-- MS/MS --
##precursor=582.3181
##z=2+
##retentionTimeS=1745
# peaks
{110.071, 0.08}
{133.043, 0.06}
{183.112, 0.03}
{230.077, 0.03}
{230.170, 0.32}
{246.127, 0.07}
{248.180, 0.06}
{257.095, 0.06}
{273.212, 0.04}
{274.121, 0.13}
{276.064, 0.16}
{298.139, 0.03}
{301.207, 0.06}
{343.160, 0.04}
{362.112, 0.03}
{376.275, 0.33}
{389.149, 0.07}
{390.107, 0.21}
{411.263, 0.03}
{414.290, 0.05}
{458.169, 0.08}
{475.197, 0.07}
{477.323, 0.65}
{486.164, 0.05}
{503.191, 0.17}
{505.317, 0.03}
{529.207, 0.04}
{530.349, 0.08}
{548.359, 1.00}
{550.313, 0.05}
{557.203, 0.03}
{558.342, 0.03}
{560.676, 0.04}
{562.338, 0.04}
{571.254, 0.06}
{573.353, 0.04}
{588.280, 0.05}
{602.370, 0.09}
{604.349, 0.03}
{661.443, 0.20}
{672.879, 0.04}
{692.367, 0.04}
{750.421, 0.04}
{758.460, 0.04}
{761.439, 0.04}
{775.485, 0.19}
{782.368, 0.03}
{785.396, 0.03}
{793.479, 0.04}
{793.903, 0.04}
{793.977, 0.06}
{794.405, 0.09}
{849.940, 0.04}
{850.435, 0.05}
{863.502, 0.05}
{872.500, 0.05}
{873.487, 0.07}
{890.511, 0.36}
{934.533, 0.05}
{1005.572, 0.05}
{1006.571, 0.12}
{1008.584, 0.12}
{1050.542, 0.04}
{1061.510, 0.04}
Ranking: {"IC(cam)DNLATK(tmt)": "99%"}
Modified residues: carbamidomethylation on C2 and a TMT 6/10/11-plex tag on K8
Monoisotopic mass: 1162.6219 Da
Error: -0.2 ppm
Intensity explained: 69%
Cleavages seen: 7 of 7
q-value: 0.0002
Taxon: Felis catus
Order not shown by the fragments: none
Peaks accounted for: 376.275 y1+, 477.323 y2+, 548.359 y3+, 661.443 y4+, 775.485 y5+, 890.511 y6+, 1050.542 y7+, 274.121 b2+, 389.149 b3+, 503.191 b4+, 530.349 y3-H2O+, 758.460 y5-NH3+, 872.500 y6-H2O+, 873.487 y6-NH3+, 486.164 b4-NH3+, 246.127 a2+, 475.197 a4+, 230.077 internal DN, 276.064 internal C(cam)D, 343.160 internal DNL, 390.107 internal C(cam)DN, 133.043 Imm-C(cam), 230.170 cleaved tag

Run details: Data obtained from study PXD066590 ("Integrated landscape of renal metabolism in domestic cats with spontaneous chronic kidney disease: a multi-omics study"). The material is from Felis catus. The sample: material: kidney cortex. The sample was digested using trypsin. Instrument used: Orbitrap Fusion Lumos.